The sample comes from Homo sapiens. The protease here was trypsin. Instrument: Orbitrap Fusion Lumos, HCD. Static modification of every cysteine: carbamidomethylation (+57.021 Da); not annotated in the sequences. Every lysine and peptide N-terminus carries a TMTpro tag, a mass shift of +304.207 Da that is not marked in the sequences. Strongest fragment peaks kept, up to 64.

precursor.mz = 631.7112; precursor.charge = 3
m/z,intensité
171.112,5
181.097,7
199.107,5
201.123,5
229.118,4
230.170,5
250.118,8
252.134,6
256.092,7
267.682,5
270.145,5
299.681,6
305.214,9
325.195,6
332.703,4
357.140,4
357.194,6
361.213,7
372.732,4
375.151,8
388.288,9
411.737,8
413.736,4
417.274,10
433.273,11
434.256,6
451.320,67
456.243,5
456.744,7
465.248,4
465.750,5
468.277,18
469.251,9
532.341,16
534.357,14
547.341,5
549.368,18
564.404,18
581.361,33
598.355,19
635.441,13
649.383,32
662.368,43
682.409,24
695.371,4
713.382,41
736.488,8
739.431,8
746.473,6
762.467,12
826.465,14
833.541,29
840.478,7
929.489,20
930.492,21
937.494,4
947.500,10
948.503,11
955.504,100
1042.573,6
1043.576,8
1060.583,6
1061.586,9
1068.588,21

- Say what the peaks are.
  451.320 y1 +K
564.404 y2 +I
635.441 y3 +A
736.488 y4 +T
833.541 y5 +P
417.274 y5²⁺
434.256 b1 +E
547.341 b2 +I
662.368 b3 +D
947.500 b6 +PTS
1060.583 b7 +I
929.489 b6-H2O
1042.573 b7-H2O
252.134 int(PTA-H2O)
270.145 int(PTA)
305.214 tag ion
930.492 b6-H2O 13C
948.503 b6 13C
1043.576 b7-H2O 13C

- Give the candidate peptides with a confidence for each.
  EIDPTSIPTAIK
Reliability: 99%
Next best: none found
Looks chimeric with: YITGTDILDM[Oxidation]K [z=3] - b2 581.361, y2 598.355, b3 682.409, y3 713.382, b4 739.431, y4 826.465, b5 840.478, b6 955.504, b7 1068.588